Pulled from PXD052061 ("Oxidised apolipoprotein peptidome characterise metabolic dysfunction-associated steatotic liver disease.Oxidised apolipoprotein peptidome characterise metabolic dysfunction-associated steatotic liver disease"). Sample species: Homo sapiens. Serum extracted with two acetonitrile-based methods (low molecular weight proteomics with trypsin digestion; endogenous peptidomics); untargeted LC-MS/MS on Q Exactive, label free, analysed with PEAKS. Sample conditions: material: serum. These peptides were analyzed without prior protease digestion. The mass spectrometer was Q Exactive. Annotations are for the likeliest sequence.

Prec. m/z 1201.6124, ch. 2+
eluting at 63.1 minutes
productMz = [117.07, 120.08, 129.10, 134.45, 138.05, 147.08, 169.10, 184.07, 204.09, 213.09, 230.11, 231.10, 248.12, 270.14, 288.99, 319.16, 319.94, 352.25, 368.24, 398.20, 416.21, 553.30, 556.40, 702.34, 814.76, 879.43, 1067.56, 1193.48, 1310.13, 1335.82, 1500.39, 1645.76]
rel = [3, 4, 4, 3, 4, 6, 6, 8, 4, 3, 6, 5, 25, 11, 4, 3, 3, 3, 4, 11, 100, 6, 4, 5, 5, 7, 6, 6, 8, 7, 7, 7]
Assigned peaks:
| m/z | ion |
|---|---|
| 416.21 | b4 |
| 398.20 | b4-H2O |
| 230.11 | int(AGT) |
| 120.08 | F immonium |
| 319.16 | y3 |
Assignment: KATDFVADRAGTFKMVFTPKDG (prob. 0.60)
Observed mass: 2401.210 Da